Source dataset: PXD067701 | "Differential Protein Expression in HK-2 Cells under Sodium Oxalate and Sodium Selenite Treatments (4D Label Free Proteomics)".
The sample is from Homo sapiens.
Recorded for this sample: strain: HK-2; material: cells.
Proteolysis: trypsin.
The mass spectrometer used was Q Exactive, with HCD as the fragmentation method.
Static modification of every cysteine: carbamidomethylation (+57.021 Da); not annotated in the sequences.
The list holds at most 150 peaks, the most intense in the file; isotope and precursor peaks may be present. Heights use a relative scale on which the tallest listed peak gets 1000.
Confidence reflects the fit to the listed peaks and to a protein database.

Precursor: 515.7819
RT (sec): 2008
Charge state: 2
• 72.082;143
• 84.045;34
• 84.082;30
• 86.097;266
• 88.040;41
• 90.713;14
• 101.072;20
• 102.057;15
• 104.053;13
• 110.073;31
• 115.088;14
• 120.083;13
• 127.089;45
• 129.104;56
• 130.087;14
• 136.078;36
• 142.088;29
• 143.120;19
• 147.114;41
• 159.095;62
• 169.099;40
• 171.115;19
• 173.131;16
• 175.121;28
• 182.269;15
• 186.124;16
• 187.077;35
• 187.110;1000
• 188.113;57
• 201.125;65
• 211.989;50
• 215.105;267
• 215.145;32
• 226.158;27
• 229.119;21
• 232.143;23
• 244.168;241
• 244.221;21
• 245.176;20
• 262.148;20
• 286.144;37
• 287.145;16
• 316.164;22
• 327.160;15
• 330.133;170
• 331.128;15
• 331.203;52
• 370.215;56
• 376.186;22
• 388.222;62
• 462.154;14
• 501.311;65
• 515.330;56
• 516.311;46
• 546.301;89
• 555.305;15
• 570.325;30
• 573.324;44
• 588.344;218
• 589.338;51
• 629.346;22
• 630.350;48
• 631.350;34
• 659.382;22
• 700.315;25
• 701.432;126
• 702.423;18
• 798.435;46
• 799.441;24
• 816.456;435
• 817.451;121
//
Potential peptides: {"DVDLSLGSPK": "confident"}
Chemical formula: C44H75N11O17
Mass error: +14.5 ppm
Bonds covered: 8 of 9
Protein's organism: Homo sapiens
Peptide ends: one end was not made by the enzyme
Order not fixed by the main ion series: D1-V2
Labelled peaks: 72.08 -> imm(V), 84.08 -> imm(K-NH3), 86.10 -> imm(L/I), 88.04 -> a(1), 129.10 -> y(1)-H2O, 130.09 -> y(1)-NH3, 143.12 -> int(LG-CO), 147.11 -> y(1), 171.12 -> int(LG), 173.13 -> int(LS-CO), 187.11 -> a(2), 188.11 -> a(2) isotope, 201.13 -> int(LS), 215.11 -> b(2), 226.16 -> y(2)-H2O, 229.12 -> int(DL), 244.17 -> y(2), 330.13 -> b(3), 331.20 -> y(3), 370.22 -> y(4)-H2O, 388.22 -> y(4), 501.31 -> y(5), 570.33 -> y(6)-H2O, 588.34 -> y(6), 701.43 -> y(7), 798.44 -> y(8)-H2O, 799.44 -> y(8)-H2O isotope, 816.46 -> y(8)